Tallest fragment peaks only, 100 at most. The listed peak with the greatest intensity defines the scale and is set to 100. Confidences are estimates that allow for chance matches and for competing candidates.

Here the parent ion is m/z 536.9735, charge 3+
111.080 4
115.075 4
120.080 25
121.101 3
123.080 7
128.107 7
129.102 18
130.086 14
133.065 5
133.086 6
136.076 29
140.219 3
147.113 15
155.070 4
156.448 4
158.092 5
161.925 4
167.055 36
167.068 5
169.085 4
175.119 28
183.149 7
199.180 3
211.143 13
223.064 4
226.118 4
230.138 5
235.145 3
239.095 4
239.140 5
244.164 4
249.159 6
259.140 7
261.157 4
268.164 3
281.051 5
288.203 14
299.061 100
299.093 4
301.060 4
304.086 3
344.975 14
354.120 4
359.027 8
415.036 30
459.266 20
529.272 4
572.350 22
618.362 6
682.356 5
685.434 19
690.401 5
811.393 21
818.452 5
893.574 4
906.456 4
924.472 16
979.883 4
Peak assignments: {"y1 +R": 175.119, "y2 +L": 288.203, "y4 +NG": 459.266, "y4++": 230.138, "y5 +L": 572.350, "y6 +L": 685.434, "b6": 682.356, "b7 +E": 811.393, "b8 +L": 924.472, "y1-NH3": 158.092}
Putative peptide: EGRPLEELLLNGLR (firm, 99%)
Modified residues: none
Molecular formula: C70H121N21O22
Mass error: -0.5 ppm
Share of listed intensity explained: 25%
Bonds covered: 7 of 13
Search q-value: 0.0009
From protein: HMG2-induced ER-remodeling protein 1 (HER1, Q12276)
Position in protein: 626-639
Organism: Saccharomyces cerevisiae

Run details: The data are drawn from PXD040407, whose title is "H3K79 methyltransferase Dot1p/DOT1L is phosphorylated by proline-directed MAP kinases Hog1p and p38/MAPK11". Sample species: Saccharomyces cerevisiae. Recorded for this sample: material: purified Dot1p protein (gel band). Digestion: trypsin. Measured on Q Exactive HF.